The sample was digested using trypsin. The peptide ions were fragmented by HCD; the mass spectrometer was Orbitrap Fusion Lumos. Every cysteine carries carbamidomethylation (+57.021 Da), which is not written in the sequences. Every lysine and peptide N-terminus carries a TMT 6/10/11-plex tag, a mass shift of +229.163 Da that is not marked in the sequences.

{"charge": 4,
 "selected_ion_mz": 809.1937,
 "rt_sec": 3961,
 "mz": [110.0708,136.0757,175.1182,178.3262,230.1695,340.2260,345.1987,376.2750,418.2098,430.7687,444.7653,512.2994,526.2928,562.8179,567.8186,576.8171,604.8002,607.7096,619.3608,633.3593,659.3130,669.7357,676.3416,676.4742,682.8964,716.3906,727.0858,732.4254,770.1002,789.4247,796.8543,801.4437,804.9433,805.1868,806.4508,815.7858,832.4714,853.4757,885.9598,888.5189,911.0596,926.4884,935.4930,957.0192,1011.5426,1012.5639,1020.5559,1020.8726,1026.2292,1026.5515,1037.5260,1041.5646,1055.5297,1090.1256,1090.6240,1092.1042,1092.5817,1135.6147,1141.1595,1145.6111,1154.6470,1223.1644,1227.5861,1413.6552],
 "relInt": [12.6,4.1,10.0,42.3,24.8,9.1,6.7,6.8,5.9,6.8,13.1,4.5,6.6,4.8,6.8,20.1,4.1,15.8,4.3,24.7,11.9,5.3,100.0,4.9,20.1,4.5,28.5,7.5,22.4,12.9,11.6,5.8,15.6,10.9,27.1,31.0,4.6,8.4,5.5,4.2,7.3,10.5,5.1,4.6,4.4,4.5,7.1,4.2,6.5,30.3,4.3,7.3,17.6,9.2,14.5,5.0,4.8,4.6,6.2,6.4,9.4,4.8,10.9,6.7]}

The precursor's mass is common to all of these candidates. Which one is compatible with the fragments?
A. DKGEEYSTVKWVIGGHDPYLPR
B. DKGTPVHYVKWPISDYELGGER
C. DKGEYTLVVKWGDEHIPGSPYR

C fits best. Matched ions (b and y): 5 for A, 5 for B and 30 for C.

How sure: 99%
Marked peaks: y1+ at 175.12, y6+ at 676.34, y7+ at 789.42, y8+ at 926.49, y9+ at 1055.53, y11+ at 1227.59, y12+ at 1413.66, y13++ at 885.96, y14++ at 935.49, y16++ at 1041.56, y17++ at 1092.10, b1+ at 345.20, b4+ at 888.52, b4++ at 444.77, b5++ at 526.29, b6++ at 576.82, b7++ at 633.36, b8++ at 682.90, b9++ at 732.43, b10++ at 911.06, b10+++ at 607.71, b11+++ at 669.74, b13++ at 1090.13, b13+++ at 727.09, b14++ at 1154.65, b14+++ at 770.10, b15++ at 1223.16, b15+++ at 815.79, b16+++ at 853.48, b21+++ at 1020.56, y3-NH3+ at 418.21, y6-NH3+ at 659.31, y9-H2O+ at 1037.53, b6-NH3+ at 1135.61, b6-H2O++ at 567.82, p-NH3++++ at 804.94, internal KWGD at 716.39, imm. H at 110.07, imm. Y at 136.08, cleaved tag at 230.17, p-NH3++++ isotope at 805.19, b13++ isotope at 1090.62